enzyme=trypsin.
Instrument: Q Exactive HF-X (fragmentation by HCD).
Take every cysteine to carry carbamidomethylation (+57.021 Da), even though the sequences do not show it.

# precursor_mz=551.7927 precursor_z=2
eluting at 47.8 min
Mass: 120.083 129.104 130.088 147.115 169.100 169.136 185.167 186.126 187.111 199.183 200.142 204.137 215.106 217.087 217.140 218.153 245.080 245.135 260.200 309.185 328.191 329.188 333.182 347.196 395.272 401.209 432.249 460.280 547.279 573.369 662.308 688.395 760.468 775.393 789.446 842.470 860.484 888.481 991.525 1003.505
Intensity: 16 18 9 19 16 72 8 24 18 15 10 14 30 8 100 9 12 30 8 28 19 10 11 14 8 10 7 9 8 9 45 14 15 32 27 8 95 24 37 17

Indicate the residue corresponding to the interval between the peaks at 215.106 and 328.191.
Taking the difference yields 113.085, in agreement with leucine or isoleucine (L/I), residue mass 113.084.

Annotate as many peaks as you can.
147.115 [y1+ +K], 204.137 [y2+ +G], 333.182 [y3+ +E], 432.249 [y4+ +V], 547.279 [y5+ +D], 662.308 [y6+ +D], 775.393 [y7+ +I], 888.481 [y8+ +L], 1003.505 [y9+ +D], 215.106 [b2+ +VD], 328.191 [b3+ +L], 129.104 [y1-H2O+], 130.088 [y1-NH3+], 186.126 [y2-H2O+], 187.111 [a2+]

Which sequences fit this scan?
VDLIDDVEGK
Posterior probability: 99%

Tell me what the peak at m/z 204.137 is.
The peak at m/z 204.137 is y2+: the last 2 residues (GK), charge 1+.

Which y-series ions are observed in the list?
y1, y2, y3, y4, y5, y6, y7, y8 and y9.